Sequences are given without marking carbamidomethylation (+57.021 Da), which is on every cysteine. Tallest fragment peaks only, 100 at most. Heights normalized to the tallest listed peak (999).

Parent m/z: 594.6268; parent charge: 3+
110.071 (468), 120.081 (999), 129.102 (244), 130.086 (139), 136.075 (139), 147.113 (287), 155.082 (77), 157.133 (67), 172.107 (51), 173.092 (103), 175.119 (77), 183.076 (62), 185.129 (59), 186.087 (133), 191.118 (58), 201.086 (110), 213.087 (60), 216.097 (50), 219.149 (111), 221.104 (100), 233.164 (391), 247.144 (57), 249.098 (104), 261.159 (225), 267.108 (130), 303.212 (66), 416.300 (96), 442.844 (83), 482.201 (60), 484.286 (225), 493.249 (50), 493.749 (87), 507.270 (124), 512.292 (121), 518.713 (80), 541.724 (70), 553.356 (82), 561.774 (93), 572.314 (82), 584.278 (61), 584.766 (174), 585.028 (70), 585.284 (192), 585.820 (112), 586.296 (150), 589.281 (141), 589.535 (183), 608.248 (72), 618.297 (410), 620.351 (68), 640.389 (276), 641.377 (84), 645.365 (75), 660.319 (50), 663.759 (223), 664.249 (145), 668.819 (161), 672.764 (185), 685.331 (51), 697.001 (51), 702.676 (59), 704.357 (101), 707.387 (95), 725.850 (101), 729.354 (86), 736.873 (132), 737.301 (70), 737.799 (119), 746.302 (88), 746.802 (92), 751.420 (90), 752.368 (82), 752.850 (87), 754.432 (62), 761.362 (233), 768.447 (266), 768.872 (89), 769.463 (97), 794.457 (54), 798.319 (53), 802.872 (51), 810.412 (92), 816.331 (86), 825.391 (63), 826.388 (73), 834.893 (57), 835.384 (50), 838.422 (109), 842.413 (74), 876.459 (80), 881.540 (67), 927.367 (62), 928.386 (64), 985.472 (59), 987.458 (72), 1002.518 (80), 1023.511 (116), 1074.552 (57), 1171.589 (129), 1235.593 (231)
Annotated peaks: y1+ +K (147.113), y2+ +R (303.212), y4+ +GM[+15.9949] (507.270), y5+ +L (620.351), y9+ (1023.511), y11+ +PD (1235.593), y11++ (618.297), y12++ +T (668.819), y13++ +N (725.850), y14++ +A (761.362), y15++ +F (834.893), b2+ +IF (261.159), y1-H2O+ (129.102), y1-NH3+ (130.086), y11-CH4SO+ (1171.589), y11-CH4SO++ (586.296), y14-NH3++ (752.850), y15-NH3++ (826.388), a2+ (233.164), immonium F (120.081)
Candidate: IFANTPDSGCVLGM[+15.9949]RK - firm
Elemental formula: C75H124N22O24S2 | Monoisotopic mass: 1780.8600 Da | Error: -0.8 ppm | Intensity explained: 35% | Cleavages seen: 10 of 15 | Neutral mass: 1780.859 Da | Order not fixed by the main ion series: P6-D7, S8-V11, G13-M14

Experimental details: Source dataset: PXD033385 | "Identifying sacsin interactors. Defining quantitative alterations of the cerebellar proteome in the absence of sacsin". The study covers Homo sapiens and Mus musculus. The sample: strain: C57BL/6; material: cerebellum; genotype: Sacs knockout; extract: whole tissue lysate (8 M urea); method: Orbitrap Exploris 480. Digest: trypsin. MS2 fragmentation method: HCD.